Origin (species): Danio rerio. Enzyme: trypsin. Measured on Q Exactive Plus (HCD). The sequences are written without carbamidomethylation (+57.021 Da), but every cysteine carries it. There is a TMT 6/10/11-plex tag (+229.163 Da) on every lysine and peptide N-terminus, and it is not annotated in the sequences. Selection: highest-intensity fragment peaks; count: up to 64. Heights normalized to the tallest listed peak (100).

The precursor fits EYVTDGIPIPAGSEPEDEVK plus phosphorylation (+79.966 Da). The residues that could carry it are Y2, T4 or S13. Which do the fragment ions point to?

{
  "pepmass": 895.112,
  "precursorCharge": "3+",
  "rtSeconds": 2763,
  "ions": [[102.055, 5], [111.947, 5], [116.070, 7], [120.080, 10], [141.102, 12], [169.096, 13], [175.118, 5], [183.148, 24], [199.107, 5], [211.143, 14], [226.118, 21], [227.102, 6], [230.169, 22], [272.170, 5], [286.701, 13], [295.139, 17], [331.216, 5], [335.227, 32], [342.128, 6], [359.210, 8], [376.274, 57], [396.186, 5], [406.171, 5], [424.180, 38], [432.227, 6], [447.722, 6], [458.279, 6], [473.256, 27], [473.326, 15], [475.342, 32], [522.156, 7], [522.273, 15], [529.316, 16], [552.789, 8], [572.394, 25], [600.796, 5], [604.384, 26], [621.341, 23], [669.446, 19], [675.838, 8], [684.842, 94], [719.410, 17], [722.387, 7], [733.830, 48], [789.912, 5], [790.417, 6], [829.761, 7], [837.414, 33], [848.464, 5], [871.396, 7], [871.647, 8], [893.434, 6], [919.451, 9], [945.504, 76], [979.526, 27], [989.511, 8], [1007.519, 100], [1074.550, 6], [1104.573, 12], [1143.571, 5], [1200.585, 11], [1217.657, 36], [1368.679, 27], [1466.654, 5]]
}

What is seen for y11++ at 733.830, b7+ at 1007.519 and b9+ at 1217.657 fits S13 and does not fit T4. The ion evidence from y11++ at 733.830, b7+ at 1007.519 and b9+ at 1217.657 matches a modified S13 and not a modification on Y2. The site turns out to be S13: EYVTDGIPIPAGS(ph)EPEDEVK.

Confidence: very high
Fragment matches: 376.274 y1+ | 475.342 y2+ | 604.384 y3+ | 719.410 y4+ | 945.504 y6+ | 473.256 y6++ | 1074.550 y7+ | 1466.654 y11+ | 733.830 y11++ | 359.210 b1+ | 522.273 b2+ | 621.341 b3+ | 722.387 b4+ | 837.414 b5+ | 1007.519 b7+ | 1104.573 b8+ | 1217.657 b9+ | 1143.571 y8-H3PO4+ | 1200.585 y9-H3PO4+ | 600.796 y9-H3PO4++ | 1368.679 y11-H3PO4+ | 684.842 y11-H3PO4++ | 789.912 y13-H3PO4++ | 989.511 b7-H2O+ | 331.216 a1+ | 979.526 a7+ | 141.102 int. PA-CO | 169.096 int. PA | 183.148 int. IP-CO | 199.107 int. EP-CO | 211.143 int. IP | 226.118 int. PAG | 227.102 int. EP | 342.128 int. PED | 522.156 int. PAGS(ph)E | 102.055 imm(E) | 230.169 cleaved tag | 790.417 y13-H3PO4++ isotope